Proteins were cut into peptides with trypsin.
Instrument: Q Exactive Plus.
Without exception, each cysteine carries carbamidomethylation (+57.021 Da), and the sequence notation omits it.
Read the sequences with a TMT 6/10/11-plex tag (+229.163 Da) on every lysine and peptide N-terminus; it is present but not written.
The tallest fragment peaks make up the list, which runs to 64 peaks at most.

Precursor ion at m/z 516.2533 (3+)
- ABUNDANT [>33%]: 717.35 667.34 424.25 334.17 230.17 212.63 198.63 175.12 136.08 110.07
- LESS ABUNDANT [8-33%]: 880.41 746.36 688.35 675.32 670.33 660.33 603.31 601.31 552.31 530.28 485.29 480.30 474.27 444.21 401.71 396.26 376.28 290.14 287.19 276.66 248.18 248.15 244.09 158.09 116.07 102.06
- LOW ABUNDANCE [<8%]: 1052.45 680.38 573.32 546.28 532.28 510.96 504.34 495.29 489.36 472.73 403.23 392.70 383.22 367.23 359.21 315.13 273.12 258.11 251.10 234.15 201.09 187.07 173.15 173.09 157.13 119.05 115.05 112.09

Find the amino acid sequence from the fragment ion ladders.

Charge 3+ and m/z 516.2533 put the neutral mass of the precursor at 1545.738 Da.

y series, reading in from the C-terminus, initial value water plus a proton (19.018):
y1 175.12: +156.10 = R
y2 290.14: +115.02 = D
y3 403.23: +113.09 = L/I
y4 474.27: +71.04 = A
y5 603.31: +129.04 = E
y6 660.33: +57.02 = G
y7 717.35: +57.02 = G
y8 880.41: +163.06 = Y
What is left from the last y ion to MH+: 666.34 = an unread stretch

b ions read from the N-terminal end; the starting point is a proton (1.007):
b1 287.19: +286.18 = G with the terminal +229.16
b2 424.25: +137.06 = H
b3 495.29: +71.04 = A
b4 552.31: +57.02 = G
b5 667.34: +115.03 = D

Assigned peptide GHAGDYGGEALDR, theoretical mass 1545.737 Da. The ladders do not distinguish L from I.

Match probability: 99%
Matched peaks:
175.12 → y1
290.14 → y2
403.23 → y3
474.27 → y4
603.31 → y5
660.33 → y6
717.35 → y7
880.41 → y8
287.19 → b1
424.25 → b2
212.63 → b2 2+
495.29 → b3
248.15 → b3 2+
552.31 → b4
276.66 → b4 2+
667.34 → b5
334.17 → b5 2+
444.21 → b7 2+
472.73 → b8 2+
158.09 → y1-NH3
273.12 → y2-NH3
396.26 → a2
115.05 → int GG
173.09 → int EA-CO
187.07 → int GE
201.09 → int EA
244.09 → int AGD
258.11 → int GEA
315.13 → int GGEA
102.06 → Imm-E
110.07 → Imm-H
112.09 → Imm-R-NH3
136.08 → Imm-Y
230.17 → tag ion